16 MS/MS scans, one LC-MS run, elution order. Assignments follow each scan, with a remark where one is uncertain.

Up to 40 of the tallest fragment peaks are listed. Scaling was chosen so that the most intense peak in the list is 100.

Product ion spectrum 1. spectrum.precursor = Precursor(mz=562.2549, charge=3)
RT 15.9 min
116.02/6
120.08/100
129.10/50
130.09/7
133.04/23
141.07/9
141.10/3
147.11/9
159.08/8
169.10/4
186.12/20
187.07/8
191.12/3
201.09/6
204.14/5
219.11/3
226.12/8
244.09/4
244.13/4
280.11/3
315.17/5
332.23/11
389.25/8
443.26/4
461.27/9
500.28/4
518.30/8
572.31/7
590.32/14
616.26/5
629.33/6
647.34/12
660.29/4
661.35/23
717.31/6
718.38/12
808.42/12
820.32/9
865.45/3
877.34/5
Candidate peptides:
* (+57.02)-ADDKETC(+57.02)FAEEGKK	60%
* ADDK(+57.02)ETC(+57.02)FAEEGKK	5%
These differ only in where the modification sits.
Fragment assignments under the best match: y1 (147.11) | y3 (332.23) | y4 (461.27) | y5 (590.32) | y6 (661.35) | y7 (808.42) | b2 (244.09) | b5 (616.26) | b6 (717.31) | b7 (877.34) | y1-H2O (129.10) | y1-NH3 (130.09) | y4-H2O (443.26) | y5-H2O (572.31) | int. EG-CO (159.08) | int. GK (186.12) | int. EG (187.07) | int. FA-CO (191.12) | int. AE (201.09) | int. FA (219.11) | int. DK (244.13) | int. EGK (315.17) | immonium F (120.08) | immonium C(cam) (133.04)

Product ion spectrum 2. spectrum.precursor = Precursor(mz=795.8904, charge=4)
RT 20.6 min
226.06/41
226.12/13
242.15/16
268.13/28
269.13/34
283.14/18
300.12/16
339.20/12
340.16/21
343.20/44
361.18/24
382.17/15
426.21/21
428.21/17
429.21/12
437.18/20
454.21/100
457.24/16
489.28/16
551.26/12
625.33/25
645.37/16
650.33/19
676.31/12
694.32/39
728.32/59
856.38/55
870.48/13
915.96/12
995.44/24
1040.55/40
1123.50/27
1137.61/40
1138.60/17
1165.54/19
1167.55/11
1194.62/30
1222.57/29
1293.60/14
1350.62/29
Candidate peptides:
* GAP(+15.99)GEKGEGGPP(+15.99)GVAGPP(+15.99)GGSGPAGPP(+15.99)GPQGVKGER	30%
Fragment assignments: y3 (361.18) | y4 (489.28) | y6 (645.37) | y8 (870.48) | y10 (1040.55) | y11 (1137.61) | y12 (1194.62) | y20++ (915.96) | b10 (856.38) | b13 (1123.50) | b14 (1222.57) | b15 (1293.60) | b16 (1350.62) | int. AGP (226.12) | int. GPP(+15.99) (268.13) | int. GPQ (283.14) | int. P(+15.99)GE (300.12) | int. GPQG (340.16) | int. P(+15.99)GEK (428.21)

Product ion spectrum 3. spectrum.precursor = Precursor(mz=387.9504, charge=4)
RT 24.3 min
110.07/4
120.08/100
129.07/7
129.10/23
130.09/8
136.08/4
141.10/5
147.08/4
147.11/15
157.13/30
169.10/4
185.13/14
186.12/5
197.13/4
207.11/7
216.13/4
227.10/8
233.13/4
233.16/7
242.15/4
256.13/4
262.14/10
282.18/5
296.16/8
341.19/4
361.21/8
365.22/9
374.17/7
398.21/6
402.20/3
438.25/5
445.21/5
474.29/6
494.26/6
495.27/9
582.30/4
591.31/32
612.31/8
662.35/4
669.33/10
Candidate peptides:
* SKEFQLFSSPH(+57.02)GK	35%
* (+57.02)-SKEFQLFSSPHGK	35%
These differ only in where the modification sits.
Fragment assignments under the best match: y1 (147.11) | y3 (398.21) | y4 (495.27) | y5 (582.30) | y6 (669.33) | b2 (216.13) | y1-H2O (129.10) | y1-NH3 (130.09) | y2-H2O (186.12) | immonium H (110.07) | immonium F (120.08)

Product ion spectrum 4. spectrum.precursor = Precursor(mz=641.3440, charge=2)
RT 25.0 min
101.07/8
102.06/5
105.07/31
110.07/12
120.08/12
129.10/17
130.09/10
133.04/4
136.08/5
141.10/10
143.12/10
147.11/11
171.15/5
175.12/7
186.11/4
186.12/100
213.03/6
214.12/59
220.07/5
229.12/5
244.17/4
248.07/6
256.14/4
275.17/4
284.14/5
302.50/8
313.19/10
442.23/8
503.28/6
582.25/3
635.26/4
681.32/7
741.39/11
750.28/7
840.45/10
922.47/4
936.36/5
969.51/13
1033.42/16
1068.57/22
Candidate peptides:
* (+57.02)-GVVEVTHDLQK	65%
Fragment assignments: y1 (147.11) | y2 (275.17) | y4 (503.28) | y6 (741.39) | y7 (840.45) | y8 (969.51) | y9 (1068.57) | b2 (214.12) | b3 (313.19) | b4 (442.23) | y1-H2O (129.10) | y1-NH3 (130.09) | a2 (186.12) | int. VE (229.12) | immonium Q (101.07) | immonium E (102.06) | immonium H (110.07)

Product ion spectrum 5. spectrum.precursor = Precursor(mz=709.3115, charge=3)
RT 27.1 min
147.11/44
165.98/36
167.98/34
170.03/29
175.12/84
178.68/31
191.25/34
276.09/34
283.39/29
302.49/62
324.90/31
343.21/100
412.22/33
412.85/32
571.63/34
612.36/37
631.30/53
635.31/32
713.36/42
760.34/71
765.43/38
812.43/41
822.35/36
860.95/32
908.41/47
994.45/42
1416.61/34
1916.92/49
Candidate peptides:
* KNNVEQVC(+57.02)C(+57.02)SFEC(+57.02)QPAR	90%
Monoisotopic mass: 2124.9139 Da
Mass error: -0.6 ppm
Cleavage: one end was not made by the enzyme
Fragment assignments: y1 (175.12) | y3 (343.21) | y5 (631.30) | y6 (760.34) | y8 (994.45) | b6 (713.36) | b7 (812.43)

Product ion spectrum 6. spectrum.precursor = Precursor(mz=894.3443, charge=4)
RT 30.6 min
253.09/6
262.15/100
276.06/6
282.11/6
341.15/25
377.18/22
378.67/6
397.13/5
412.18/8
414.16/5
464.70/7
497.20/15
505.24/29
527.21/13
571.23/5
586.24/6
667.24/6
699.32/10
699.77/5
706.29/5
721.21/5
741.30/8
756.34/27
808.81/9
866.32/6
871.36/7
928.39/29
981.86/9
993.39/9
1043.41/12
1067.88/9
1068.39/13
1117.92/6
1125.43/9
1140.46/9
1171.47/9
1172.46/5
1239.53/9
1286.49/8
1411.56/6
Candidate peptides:
* SNPDQADVDHDFVGDAC(+57.02)DSDQDQDGDGH(+57.02)QDSR	40%
Fragment assignments: y2 (262.15) | y3 (377.18) | y4 (505.24) | y5 (699.32) | y6 (756.34) | y6++ (378.67) | y7 (871.36) | y8 (928.39) | y8++ (464.70) | y9 (1043.41) | y10 (1171.47) | y10++ (586.24) | y11 (1286.49) | y14++ (808.81) | y15++ (866.32) | y17++ (981.86) | y19++ (1067.88) | b4 (414.16) | b3-NH3 (282.11) | b4-NH3 (397.13) | int. DH (253.09) | int. C(+57.02)D (276.06) | int. PDQ (341.15) | int. PDQA (412.18) | int. PDQAD (527.21) | y19++ isotope (1068.39)

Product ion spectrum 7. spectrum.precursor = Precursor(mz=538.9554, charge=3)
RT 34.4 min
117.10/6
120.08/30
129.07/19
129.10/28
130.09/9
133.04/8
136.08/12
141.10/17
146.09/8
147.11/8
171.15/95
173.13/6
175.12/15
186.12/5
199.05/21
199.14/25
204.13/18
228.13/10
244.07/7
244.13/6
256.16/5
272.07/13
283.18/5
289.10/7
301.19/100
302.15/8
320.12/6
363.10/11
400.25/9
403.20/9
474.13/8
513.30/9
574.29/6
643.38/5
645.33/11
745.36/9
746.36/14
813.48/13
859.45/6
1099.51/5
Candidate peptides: no confident match

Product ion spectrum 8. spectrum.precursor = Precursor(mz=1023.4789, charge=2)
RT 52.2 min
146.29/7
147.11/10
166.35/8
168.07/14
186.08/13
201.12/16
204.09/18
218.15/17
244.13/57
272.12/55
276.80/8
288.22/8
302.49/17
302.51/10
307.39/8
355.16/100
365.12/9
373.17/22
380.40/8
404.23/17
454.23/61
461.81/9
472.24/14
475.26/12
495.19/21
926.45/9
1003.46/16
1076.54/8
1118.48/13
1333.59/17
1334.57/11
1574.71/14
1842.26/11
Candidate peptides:
* (+57.02)-DVTVLQNTDGNNNEAWAK	65%
* D(+57.02)VTVLQNTDGNNNEAWAK	5%
These differ only in where the modification sits.
Fragment assignments under the best match: y1 (147.11) | y2 (218.15) | y3 (404.23) | y4 (475.26) | y9 (1003.46) | y10 (1118.48) | y12 (1333.59) | y14 (1574.71) | b2 (272.12) | b3 (373.17) | b4 (472.24) | y2-NH3 (201.12) | b3-H2O (355.16) | b4-H2O (454.23) | a2 (244.13)

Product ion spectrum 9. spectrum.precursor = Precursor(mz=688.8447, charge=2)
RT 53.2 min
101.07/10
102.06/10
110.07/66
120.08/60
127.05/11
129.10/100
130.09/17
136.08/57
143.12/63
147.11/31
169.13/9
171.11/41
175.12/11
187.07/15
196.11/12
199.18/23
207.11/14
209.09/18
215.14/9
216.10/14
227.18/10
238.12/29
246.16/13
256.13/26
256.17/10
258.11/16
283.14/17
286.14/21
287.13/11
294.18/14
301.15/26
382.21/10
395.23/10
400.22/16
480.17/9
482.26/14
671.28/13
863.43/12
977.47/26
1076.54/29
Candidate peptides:
* (+57.02)-DKVNSFFSTFK	35%
* DK(+57.02)VNSFFSTFK	25%
* D(+57.02)KVNSFFSTFK	10%
These differ only in where the modification sits.
Fragment assignments under the best match: y1 (147.11) | y2 (294.18) | y3 (395.23) | y4 (482.26) | y7 (863.43) | y8 (977.47) | y9 (1076.54) | b2 (301.15) | b3 (400.22) | y1-H2O (129.10) | y1-NH3 (130.09) | b2-H2O (283.14) | b3-H2O (382.21) | immonium F (120.08)

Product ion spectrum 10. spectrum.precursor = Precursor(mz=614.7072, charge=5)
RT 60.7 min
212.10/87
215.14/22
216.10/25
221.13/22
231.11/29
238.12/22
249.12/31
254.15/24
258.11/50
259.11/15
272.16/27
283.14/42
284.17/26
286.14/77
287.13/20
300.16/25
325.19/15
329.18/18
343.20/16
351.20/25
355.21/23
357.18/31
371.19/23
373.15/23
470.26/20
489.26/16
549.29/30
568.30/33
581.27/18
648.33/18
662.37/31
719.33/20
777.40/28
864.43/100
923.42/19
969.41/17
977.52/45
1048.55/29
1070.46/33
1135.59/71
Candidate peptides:
* VADALTNAVAHVDDM(+15.99)PNALSALSDLH(+57.02)AHK	25%
* VADALTNAVAHVDDMP(+15.99)NALSALSDLH(+57.02)AHK	10%
These differ only in where the modification sits.
Fragment assignments under the best match: y2 (284.17) | y3 (355.21) | y4 (549.29) | y5 (662.37) | y6 (777.40) | y7 (864.43) | y8 (977.52) | y8++ (489.26) | y9 (1048.55) | y10 (1135.59) | y10++ (568.30) | b3 (286.14) | b4 (357.18) | b5 (470.26) | a4 (329.18) | int. PN (212.10) | int. LT (215.14) | int. TN (216.10) | int. ALS-H2O (254.15) | int. ADA (258.11) | int. ALS (272.16) | int. PNA (283.14) | int. TNA (287.13) | int. DAL (300.16) | int. ALSA (343.20) | int. ADAL (371.19)

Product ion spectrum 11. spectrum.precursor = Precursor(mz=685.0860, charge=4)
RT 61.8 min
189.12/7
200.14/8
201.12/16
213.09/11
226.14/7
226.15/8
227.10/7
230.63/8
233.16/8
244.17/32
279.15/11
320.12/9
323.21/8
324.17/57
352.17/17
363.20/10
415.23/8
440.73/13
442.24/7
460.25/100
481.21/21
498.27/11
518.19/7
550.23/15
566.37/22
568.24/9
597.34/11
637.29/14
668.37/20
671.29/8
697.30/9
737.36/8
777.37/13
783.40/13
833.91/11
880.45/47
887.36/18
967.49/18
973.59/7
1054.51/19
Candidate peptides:
* (+57.02)-YVSHFETEGPHVLLYFDSVPTSR	20%
* YVSHFETEGPH(+57.02)VLLYFDSVPTSR	10%
* YVSH(+57.02)FETEGPHVLLYFDSVPTSR	10%
These differ only in where the modification sits.
Fragment assignments under the best match: y3 (363.20) | y4 (460.25) | y4++ (230.63) | b11++ (671.29) | b13++ (777.37) | b14++ (833.91) | y4-H2O (442.24)

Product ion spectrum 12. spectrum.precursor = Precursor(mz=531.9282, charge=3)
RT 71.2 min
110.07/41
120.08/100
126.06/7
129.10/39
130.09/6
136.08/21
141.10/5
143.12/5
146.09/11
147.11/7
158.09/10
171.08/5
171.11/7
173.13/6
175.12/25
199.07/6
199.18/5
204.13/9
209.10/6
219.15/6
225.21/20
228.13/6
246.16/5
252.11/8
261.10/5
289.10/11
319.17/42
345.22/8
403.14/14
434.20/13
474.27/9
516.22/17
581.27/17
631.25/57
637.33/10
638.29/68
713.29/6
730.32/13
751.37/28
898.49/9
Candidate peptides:
* (+57.02)-AC(+57.02)NLDVILGFDGSR	90%
Monoisotopic mass: 1592.7617 Da
Mass error: +0.7 ppm
Fragment assignments: y1 (175.12) | y3 (319.17) | y4 (434.20) | y5 (581.27) | y6 (638.29) | y7 (751.37) | b2 (289.10) | b3 (403.14) | b4 (516.22) | b5 (631.25) | b6 (730.32) | y1-NH3 (158.09) | b6-NH3 (713.29) | a2 (261.10) | int. LG-CO (143.12) | int. LG (171.11) | int. NL (228.13) | immonium F (120.08)

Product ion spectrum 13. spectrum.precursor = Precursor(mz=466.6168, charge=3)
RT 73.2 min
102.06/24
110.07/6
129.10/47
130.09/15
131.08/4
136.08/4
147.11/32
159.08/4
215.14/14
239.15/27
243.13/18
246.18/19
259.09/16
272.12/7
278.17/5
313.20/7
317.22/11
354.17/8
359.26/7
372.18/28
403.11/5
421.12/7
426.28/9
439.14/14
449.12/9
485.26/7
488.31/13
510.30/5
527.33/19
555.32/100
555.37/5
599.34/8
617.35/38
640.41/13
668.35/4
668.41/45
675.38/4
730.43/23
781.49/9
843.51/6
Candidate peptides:
* (+57.02)-VRLEILEELVK	70%
Fragment assignments: y1 (147.11) | y2 (246.18) | y3 (359.26) | y4 (488.31) | y5 (617.35) | y6 (730.43) | y7 (843.51) | b2 (313.20) | b3 (426.28) | b4 (555.32) | b4++ (278.17) | b5 (668.41) | b6 (781.49) | y1-NH3 (130.09) | y5-H2O (599.34) | a1 (129.10) | a4 (527.33) | a5 (640.41) | int. LE-CO (215.14) | int. LE (243.13) | int. EE (259.09) | int. LEE-H2O (354.17) | int. LEE (372.18) | int. EILE (485.26) | immonium E (102.06)

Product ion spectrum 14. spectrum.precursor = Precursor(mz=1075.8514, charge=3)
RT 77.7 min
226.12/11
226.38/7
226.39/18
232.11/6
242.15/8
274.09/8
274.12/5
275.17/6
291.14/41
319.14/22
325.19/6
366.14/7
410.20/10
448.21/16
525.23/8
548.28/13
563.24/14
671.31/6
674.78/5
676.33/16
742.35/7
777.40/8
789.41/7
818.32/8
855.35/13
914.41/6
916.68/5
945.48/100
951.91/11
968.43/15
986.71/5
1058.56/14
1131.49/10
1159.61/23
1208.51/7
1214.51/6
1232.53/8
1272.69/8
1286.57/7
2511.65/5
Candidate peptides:
* (+57.02)-NFPPSQDASGDLYTTSSQLTLPATQC(+57.02)LAGK	35%
Fragment assignments: y3 (275.17) | y5 (548.28) | y7 (777.40) | y9 (945.48) | y10 (1058.56) | y11 (1159.61) | y12 (1272.69) | b2 (319.14) | b8 (914.41) | b12 (1286.57) | a2 (291.14) | int. QL (242.15) | int. C(+57.02)L (274.12) | int. PPSQ (410.20) | int. PPSQD (525.23) | int. PATQC(+57.02)L (671.31)

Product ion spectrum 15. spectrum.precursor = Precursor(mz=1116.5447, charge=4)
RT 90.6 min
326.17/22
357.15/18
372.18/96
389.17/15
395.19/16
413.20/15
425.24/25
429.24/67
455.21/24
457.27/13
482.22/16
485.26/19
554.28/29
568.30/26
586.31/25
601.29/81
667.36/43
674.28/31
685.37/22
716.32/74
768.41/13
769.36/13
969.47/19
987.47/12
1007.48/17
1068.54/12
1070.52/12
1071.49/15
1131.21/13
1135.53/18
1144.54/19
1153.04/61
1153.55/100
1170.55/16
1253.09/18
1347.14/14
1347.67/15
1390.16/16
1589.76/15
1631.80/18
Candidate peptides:
* LEELTVTDATPDSLSLSWTVPEGQFDHFLVQYKN(+0.98)GDGQPK	90%
Monoisotopic mass: 4462.1493 Da
Mass error: +0.1 ppm
Fragment assignments: y4 (429.24) | y6 (601.29) | y7 (716.32) | y9 (1007.48) | y10 (1135.53) | y12 (1347.67) | y14 (1631.80) | y20++ (1153.04) | y22++ (1253.09) | y28++ (1589.76) | b3 (372.18) | b4 (485.26) | b5 (586.31) | b6 (685.37) | y20-NH3++ (1144.54) | b5-H2O (568.30) | b6-H2O (667.36) | b7-H2O (768.41) | a4 (457.27) | int. VPE (326.17) | int. TDAT (389.17) | int. PDSL (413.20) | int. PEGQFD (674.28) | y20++ isotope (1153.55)

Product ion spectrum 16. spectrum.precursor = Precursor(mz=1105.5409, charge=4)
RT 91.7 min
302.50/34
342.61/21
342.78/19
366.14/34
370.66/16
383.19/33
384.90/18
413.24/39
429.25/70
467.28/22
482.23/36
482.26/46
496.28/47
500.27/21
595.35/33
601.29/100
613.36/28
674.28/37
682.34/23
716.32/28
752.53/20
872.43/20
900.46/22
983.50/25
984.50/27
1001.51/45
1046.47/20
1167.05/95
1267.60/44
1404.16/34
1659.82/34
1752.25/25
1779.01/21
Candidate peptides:
* LGELTVTDATPDSLSLSWTVPEGQFDHFLVQYRN(+0.98)GDGQPK	85%
Monoisotopic mass: 4418.1343 Da
Mass error: +0.0 ppm
Fragment assignments: y4 (429.25) | y6 (601.29) | y7 (716.32) | y14 (1659.82) | y20++ (1167.05) | b4 (413.24) | b6 (613.36) | b9 (900.46) | b10 (1001.51) | b5-H2O (496.28) | b6-H2O (595.35) | b10-H2O (983.50) | int. VPEG (383.19) | int. PEGQFD (674.28) | b10-H2O isotope (984.50)

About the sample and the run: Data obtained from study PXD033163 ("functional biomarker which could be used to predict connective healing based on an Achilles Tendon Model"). Biological source: Homo sapiens. Pulverized tendon solubilized in urea/NaCl/ProteaseMAX with bead disruption, reduced, alkylated, trypsin digested overnight, C18 cleanup; C18 EASY-spray nanoLC on Ultimate 3000 with Q Exactive HF, data-dependent HCD; label-free quantification. Sample details: material: Achilles tendon biopsy; clinical group: acute Achilles tendon rupture; method: C18 nanoLC, Q Exactive HF, data-dependent HCD. The peptides come from proteins digested with trypsin. Method used for fragmentation: HCD.